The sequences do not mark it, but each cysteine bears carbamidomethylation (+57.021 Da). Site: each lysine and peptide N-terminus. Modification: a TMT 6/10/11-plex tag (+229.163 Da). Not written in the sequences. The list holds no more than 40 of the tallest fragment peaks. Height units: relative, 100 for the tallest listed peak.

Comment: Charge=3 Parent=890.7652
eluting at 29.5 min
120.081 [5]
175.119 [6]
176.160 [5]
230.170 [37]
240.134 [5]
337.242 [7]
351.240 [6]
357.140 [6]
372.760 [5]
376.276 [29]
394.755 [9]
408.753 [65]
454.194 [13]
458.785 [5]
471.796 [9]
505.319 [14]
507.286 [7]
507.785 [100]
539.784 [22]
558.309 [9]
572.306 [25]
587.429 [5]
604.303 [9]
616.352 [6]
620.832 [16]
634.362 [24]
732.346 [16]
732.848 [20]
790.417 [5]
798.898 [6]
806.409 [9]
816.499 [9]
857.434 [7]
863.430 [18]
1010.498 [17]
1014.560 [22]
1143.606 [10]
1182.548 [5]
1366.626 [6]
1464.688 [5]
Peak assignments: 120.081 (imm(F)), 230.170 (tag ion), 351.240 (b2 2+), 357.140 (internal-PSGD), 376.276 (y1), 408.753 (b3 2+), 454.194 (internal-PPSGD), 505.319 (y2), 539.784 (b5 2+), 587.429 (b1), 604.303 (b6 2+), 616.352 (y3-H2O), 634.362 (y3), 732.346 (y12 2+), 732.848 (y12 2+ M+1), 806.409 (y5), 816.499 (b3), 863.430 (y6), 1010.498 (y7), 1014.560 (b5-CH4SO), 1143.606 (b6-CH4SO), 1182.548 (y9), 1366.626 (y11)
Sequences that fit:
#1 KNDM(+15.99)DEPPSGDFGGDEEK (near certain, 99%)
Modified residues: oxidation on M4 | Monoisotopic mass: 2669.2735 Da | Mass error: +0.1 ppm | Share of listed intensity explained: 62% | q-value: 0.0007 | Order not fixed by the main ion series: M4-D5, P8-S9, G10-D11, G14-D15

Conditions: The sample was taken from Mus musculus. Recorded for this sample: strain: C57BL/6 background; material: tibialis anterior muscle; health: mixed: healthy and Duchenne muscular dystrophy models; time: 80 weeks of age; multiplexed genotypes: wild type, mdx, mdx52 (3 mice each); fraction: IEF fraction 14. Proteolysis was carried out with trypsin. Acquisition: HCD on Q Exactive.